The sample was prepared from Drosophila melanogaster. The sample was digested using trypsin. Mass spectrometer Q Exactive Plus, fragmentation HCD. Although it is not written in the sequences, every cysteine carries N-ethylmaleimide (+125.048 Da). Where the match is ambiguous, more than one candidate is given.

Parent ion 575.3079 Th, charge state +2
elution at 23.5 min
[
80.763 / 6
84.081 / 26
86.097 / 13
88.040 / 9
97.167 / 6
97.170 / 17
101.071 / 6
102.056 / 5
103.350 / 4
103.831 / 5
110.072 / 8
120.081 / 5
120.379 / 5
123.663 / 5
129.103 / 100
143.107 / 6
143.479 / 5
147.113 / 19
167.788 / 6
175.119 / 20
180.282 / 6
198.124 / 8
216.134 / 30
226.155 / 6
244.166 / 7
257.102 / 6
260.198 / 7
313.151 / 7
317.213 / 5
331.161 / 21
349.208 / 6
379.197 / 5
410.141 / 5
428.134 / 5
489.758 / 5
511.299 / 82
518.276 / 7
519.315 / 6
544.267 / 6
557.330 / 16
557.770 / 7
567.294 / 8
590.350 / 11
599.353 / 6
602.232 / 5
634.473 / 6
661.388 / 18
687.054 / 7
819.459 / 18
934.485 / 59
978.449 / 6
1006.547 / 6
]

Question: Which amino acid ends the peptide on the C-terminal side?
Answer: K (lysine).

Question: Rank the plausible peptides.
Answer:
1) SKDSAAASATLK: 99%

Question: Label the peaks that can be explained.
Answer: y1-H2O (129.10), y10 (934.49), b2 (216.13), imm(K-NH3) (84.08), b3 (331.16), y1 (147.11), y9 (819.46), y7 (661.39), imm(L/I) (86.10), y6 (590.35), imm(D) (88.04), b2-H2O (198.12), y2 (260.20), b3-H2O (313.15), y5 (519.32)

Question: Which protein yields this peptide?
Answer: LD23810p (CG9346, Q7K0X5), residues 9 to 20.

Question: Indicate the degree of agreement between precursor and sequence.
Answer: The error is -2.1 ppm relative to the theoretical m/z of 575.3091.

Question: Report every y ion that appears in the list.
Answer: y1, y2, y5, y6, y7, y9 and y10.

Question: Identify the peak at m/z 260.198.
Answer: The ion observed at m/z 260.198 is y2. It represents the last 2 residues (LK), charge 1+.